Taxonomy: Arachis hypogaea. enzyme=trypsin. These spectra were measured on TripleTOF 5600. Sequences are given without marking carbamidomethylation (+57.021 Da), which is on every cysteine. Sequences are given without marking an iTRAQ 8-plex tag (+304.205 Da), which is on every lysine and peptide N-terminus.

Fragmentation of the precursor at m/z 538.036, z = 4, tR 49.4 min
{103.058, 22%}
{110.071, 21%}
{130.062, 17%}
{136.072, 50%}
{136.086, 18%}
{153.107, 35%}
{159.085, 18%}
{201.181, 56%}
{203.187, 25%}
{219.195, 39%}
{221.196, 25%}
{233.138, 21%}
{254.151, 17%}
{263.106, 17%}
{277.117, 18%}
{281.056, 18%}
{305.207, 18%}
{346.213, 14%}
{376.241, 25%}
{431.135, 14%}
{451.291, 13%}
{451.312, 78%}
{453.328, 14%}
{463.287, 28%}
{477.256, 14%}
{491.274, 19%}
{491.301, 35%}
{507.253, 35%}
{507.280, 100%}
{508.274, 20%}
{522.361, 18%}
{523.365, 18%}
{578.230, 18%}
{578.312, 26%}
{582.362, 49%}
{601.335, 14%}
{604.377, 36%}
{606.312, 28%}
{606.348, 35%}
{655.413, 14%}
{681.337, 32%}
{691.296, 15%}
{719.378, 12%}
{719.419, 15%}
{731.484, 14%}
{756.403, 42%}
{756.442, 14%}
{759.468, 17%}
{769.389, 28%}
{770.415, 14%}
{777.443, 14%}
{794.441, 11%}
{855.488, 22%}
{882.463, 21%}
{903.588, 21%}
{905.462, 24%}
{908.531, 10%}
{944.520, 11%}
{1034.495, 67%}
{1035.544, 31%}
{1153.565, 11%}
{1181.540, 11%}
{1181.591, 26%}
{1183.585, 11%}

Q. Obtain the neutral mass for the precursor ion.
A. With 1.00728 as the proton mass, (m/z − 1.00728) × 4 = 2148.115 Da.

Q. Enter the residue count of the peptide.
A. Its length is 13 residues.

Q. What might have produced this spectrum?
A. {"WLN[+0.9840]GEEFIVSSMK": "probable"}

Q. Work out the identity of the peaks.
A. 451.312 [y1+], 582.362 [y2+], 855.488 [y5+], 491.301 [b1+], 604.377 [b2+], 905.462 [b5+], 1034.495 [b6+], 1181.591 [b7+]